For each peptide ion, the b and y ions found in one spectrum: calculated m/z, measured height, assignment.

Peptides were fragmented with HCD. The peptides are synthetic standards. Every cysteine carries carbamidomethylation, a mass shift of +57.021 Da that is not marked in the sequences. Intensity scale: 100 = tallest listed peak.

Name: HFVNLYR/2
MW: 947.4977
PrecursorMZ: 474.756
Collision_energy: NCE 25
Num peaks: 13
175.119 9 y1
285.135 61 b2
338.182 3 y2
384.203 5 b3
387.700 1 b6^2+
406.227 1 y6^2+
451.266 3 y3
498.246 2 b4
565.309 20 y4
611.330 6 b5
664.378 100 y5
774.393 3 b6
811.446 88 y6

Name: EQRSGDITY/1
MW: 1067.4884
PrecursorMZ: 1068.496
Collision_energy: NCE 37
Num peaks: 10
258.108 12 b2
283.129 8 y2
414.210 24 b3
558.263 9 b5
655.293 13 y6
673.290 100 b6
786.374 6 b7
811.394 8 y7
887.422 14 b8
939.453 22 y8

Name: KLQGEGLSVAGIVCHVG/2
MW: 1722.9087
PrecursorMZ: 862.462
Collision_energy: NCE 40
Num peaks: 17
242.186 19 b2
312.167 100 y3
370.245 17 b3
472.197 48 y4
556.309 13 b5
571.266 22 y5
613.330 10 b6
726.414 19 b7
741.371 17 y7
812.408 10 y8
813.446 26 b8
912.515 21 b9
983.552 9 b10
998.509 13 y10
1040.573 58 b11
1153.658 24 b12
1252.726 13 b13

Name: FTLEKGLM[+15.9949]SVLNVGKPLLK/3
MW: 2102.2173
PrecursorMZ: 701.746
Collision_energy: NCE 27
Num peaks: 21
147.113 38 y1
249.123 35 b2
260.197 22 y2
434.784 22 y8^2+
470.334 46 y4
491.250 23 b4
491.326 19 y9^2+
512.263 22 b9^2+
561.797 30 b10^2+
655.450 100 y6
675.360 36 b12^2+
724.895 25 b13^2+
754.519 35 y7
806.995 23 y15^2+
868.561 90 y8
871.516 21 y16^2+
928.058 46 y17^2+
979.063 20 b18^2+
981.646 48 y9
1023.518 26 b9
1122.586 44 b10

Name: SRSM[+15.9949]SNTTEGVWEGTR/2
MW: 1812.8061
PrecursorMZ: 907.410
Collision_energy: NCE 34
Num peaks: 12
175.119 52 y1
244.140 24 b2
333.188 100 y3
462.231 37 y4
648.310 45 y5
804.400 88 y7
933.442 26 y8
1034.490 39 y9
1135.538 48 y10
1166.511 39 b11
1249.581 43 y11
1336.613 34 y12

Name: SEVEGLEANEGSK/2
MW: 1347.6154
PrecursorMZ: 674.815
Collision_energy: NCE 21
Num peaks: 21
147.113 13 y1
217.082 76 b2
234.145 4 y2
291.166 12 y3
316.150 57 b3
420.209 4 y4
445.193 38 b4
502.214 7 b5
517.243 6 y10^2+
534.252 21 y5
566.778 69 y11^2+
605.289 41 y6
615.298 24 b6
734.332 68 y7
744.341 17 b7
815.378 9 b8
847.416 23 y8
904.437 100 y9
1033.480 58 y10
1058.464 6 b10
1132.548 24 y11

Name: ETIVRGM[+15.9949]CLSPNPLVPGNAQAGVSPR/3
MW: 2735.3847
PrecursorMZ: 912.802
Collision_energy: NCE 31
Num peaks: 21
175.119 7 y1
231.098 3 b2
272.172 6 y2
359.204 5 y3
515.294 3 y5
527.275 13 y11^2+
576.810 2 y12^2+
586.331 4 y6
630.807 2 b11^2+
687.829 6 b12^2+
736.355 5 b13^2+
785.426 3 y8
899.469 3 y9
956.491 4 y10
963.439 3 b8
1053.544 100 y11
1076.523 3 b9
1152.612 11 y12
1163.555 15 b10
1362.749 4 y14
1374.650 12 b12